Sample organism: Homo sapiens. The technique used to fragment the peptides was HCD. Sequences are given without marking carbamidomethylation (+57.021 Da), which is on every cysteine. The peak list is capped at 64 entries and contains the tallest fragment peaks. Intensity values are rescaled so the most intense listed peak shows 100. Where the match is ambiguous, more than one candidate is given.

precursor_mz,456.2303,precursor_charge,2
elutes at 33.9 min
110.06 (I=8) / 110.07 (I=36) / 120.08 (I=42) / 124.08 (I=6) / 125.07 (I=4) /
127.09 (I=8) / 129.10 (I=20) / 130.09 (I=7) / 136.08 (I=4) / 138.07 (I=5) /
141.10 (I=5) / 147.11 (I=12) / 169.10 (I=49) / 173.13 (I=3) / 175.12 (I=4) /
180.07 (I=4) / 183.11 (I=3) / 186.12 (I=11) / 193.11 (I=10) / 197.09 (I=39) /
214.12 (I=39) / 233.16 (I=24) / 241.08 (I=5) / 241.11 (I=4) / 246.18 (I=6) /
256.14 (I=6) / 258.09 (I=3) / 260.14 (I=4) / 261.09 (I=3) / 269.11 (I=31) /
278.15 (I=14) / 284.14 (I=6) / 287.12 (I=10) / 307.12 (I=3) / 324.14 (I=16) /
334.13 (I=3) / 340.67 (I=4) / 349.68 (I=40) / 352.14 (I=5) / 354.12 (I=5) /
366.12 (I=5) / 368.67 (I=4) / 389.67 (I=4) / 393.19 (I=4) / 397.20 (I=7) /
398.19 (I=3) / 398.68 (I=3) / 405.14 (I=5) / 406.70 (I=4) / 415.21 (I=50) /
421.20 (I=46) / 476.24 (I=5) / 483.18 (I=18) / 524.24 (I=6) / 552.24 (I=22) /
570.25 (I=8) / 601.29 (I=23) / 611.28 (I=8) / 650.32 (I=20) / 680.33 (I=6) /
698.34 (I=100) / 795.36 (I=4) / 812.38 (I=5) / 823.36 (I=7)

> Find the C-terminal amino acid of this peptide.
Lysine (K)

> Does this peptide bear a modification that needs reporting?
No modification to report.

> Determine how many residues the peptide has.
7 residues in total.

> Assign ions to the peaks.
y1: 147.11
y2: 278.15
y3: 415.21
y4: 601.29
y5: 698.34
y5 2+: 349.68
y6: 812.38
y6 2+: 406.70
b2: 214.12
y1-H2O: 129.10
y1-NH3: 130.09
y2-H2O: 260.14
y3-H2O: 397.20
y3-NH3: 398.19
y6-NH3: 795.36
b2-NH3: 197.09
a2: 186.12
HM-CO internal: 241.11
PW-CO internal: 256.14
HM internal: 269.11
PW internal: 284.14
WH internal: 324.14
PWH internal: 421.20
PWHM internal: 552.24
imm H: 110.07

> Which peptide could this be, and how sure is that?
{"VNPWHMK": "99%"}

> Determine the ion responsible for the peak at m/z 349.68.
Ion y5 2+ is the peak at m/z 349.68: the last 5 residues (PWHMK), charge 2+.

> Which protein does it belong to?
Kelch-like protein 2 (KLHL2, O95198), residues 34 to 40.

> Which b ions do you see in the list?
b2.